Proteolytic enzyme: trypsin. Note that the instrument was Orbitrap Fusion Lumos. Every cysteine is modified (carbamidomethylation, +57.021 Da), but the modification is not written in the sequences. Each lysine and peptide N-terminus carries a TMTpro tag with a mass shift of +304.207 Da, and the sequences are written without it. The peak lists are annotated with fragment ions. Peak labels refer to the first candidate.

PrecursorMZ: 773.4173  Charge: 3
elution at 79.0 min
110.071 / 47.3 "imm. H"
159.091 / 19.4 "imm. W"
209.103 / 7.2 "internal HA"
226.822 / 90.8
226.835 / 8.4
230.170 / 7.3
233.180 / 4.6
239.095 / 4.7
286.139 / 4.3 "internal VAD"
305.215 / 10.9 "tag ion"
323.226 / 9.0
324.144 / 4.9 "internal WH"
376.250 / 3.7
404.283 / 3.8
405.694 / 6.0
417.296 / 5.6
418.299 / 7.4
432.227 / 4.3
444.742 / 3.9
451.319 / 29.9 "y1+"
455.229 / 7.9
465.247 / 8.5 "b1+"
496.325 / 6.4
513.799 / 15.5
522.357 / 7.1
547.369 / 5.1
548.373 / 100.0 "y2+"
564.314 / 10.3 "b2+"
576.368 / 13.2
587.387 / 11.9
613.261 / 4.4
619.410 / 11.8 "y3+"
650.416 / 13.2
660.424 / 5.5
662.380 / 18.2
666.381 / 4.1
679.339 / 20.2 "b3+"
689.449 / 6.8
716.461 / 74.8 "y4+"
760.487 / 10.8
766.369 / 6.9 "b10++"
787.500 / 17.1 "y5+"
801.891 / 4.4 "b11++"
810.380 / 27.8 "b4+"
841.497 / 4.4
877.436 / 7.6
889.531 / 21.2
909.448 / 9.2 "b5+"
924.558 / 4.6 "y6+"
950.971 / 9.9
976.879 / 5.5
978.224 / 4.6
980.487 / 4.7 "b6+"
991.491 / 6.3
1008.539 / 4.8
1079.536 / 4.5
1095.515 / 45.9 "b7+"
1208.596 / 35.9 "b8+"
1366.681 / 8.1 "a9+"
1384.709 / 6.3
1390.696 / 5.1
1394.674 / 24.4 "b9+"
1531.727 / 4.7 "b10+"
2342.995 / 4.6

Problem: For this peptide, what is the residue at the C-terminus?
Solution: That is lysine (K).

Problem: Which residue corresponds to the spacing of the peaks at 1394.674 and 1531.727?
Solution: Taking the difference yields 137.053, in agreement with histidine (H), residue mass 137.059.

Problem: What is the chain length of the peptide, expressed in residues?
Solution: Peptide length = 15 residues.

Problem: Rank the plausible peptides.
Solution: {"CVN(+0.98)MVADLWHAPAPK": 0.99}